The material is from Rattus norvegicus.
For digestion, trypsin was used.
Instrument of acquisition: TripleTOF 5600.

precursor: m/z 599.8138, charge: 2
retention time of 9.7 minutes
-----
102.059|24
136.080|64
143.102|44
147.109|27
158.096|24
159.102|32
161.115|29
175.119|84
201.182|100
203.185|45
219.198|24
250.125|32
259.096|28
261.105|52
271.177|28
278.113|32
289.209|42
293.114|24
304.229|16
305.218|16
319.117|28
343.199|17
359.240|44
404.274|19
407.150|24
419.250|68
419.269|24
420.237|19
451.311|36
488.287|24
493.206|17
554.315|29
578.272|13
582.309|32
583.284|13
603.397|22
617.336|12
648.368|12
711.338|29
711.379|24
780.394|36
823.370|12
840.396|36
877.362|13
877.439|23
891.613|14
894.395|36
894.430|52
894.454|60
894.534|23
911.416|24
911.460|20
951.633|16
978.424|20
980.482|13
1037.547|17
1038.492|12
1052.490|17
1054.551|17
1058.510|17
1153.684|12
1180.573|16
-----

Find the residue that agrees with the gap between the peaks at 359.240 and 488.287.
The gap amounts to 129.047; the matching residue is glutamate (E) at residue mass 129.043.

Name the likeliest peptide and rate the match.
[+304.2054]-NYEEALR (confident, 98%)

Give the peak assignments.
y1+ 175.119; y2-NH3+ 271.177; y3+ 359.240; b1+ 419.250; y4+ 488.287; a2+ 554.315; b2+ 582.309; y5+ 617.336; y6+ 780.394; b4-NH3+ 823.370; b4+ 840.396; b5-NH3+ 894.430

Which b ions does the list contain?
b1, b2 and b4.

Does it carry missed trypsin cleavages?
The peptide contains none.